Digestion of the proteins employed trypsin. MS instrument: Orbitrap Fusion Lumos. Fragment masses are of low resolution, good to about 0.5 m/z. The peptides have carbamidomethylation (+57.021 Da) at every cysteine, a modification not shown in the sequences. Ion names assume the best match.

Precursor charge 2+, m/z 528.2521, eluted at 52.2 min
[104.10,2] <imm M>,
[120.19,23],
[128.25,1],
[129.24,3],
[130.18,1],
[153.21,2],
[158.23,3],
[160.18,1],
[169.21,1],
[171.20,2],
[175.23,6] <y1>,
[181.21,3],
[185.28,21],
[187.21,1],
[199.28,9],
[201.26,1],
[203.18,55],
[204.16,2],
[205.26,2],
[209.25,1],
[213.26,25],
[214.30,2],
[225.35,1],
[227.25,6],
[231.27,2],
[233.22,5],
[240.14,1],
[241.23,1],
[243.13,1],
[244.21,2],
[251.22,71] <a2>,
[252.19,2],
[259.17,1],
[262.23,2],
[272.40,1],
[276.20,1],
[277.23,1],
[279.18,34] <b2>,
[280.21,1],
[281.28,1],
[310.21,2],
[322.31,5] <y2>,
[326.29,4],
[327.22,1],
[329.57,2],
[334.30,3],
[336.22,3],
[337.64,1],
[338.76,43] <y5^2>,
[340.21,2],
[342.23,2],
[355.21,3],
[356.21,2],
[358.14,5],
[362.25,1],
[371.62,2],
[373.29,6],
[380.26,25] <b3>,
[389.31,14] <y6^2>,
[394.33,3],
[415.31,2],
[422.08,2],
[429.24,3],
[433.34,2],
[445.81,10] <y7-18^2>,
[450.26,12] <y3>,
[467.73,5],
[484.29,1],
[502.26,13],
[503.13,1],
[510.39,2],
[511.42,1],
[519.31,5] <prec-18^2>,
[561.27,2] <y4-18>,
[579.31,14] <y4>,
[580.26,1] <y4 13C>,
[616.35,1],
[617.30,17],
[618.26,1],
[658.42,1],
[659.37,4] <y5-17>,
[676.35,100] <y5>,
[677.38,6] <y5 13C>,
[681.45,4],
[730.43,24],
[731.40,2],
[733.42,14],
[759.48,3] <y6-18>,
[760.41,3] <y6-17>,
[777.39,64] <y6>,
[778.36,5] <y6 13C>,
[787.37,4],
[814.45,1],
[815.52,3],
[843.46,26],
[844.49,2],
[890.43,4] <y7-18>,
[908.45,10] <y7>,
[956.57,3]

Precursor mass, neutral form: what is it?
Using (m/z − 1.00728) × 2, the mass is 1054.490 Da.

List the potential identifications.
FMTPEQFR
Estimated confidence: 0.99
Lower-ranked matches: n/a